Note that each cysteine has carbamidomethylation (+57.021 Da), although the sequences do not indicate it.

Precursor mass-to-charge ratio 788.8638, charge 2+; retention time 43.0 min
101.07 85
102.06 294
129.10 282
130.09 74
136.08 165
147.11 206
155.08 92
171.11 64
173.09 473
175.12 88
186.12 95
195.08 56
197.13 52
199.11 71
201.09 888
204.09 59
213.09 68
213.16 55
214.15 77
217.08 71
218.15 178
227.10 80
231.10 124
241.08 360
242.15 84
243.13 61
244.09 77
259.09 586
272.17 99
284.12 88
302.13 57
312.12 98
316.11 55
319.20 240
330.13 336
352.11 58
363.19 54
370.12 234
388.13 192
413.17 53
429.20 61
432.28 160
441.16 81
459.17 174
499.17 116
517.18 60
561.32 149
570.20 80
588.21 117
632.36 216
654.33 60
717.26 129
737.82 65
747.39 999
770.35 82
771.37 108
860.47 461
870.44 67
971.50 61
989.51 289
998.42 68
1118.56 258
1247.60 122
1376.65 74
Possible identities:
1. AEEEEEIN[Deamidated]AELTAK (99%)
Modifications: deamidation on N8
Calculated monoisotopic mass: 1575.7152 Da
Mass error: -1.4 ppm
Bond coverage: 12 of 13
Species: Homo sapiens
Neutral mass: 1575.713 Da
Residues the ladder does not order: A1-E2
Marked peaks: 102.06 (immonium E); 129.10 (y(1)-H2O); 130.09 (y(1)-NH3); 147.11 (y(1)); 173.09 (a(2)); 201.09 (b(2)); 218.15 (y(2)); 231.10 (internal EE-CO); 241.08 (internal EE-H2O); 243.13 (internal EI); 259.09 (internal EE); 302.13 (a(3)); 312.12 (b(3)-H2O); 316.11 (internal N[Deamidated]AE); 319.20 (y(3)); 330.13 (b(3)); 370.12 (internal EEE-H2O); 388.13 (internal EEE); 429.20 (internal EIN[Deamidated]A); 432.28 (y(4)); 441.16 (b(4)-H2O); 459.17 (b(4)); 517.18 (internal EEEE); 561.32 (y(5)); 570.20 (b(5)-H2O); 588.21 (b(5)); 632.36 (y(6)); 717.26 (b(6)); 747.39 (y(7)); 860.47 (y(8)); 971.50 (y(9)-H2O); 989.51 (y(9)); 1118.56 (y(10)); 1247.60 (y(11)); 1376.65 (y(12))

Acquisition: The sample under study is from Homo sapiens. Sample details: method: strong cation exchange fractionation; extract: strong cation exchange peptide fraction; fraction: SCX fraction 2. Digestion enzyme: trypsin. Tandem mass spectra were obtained by HCD.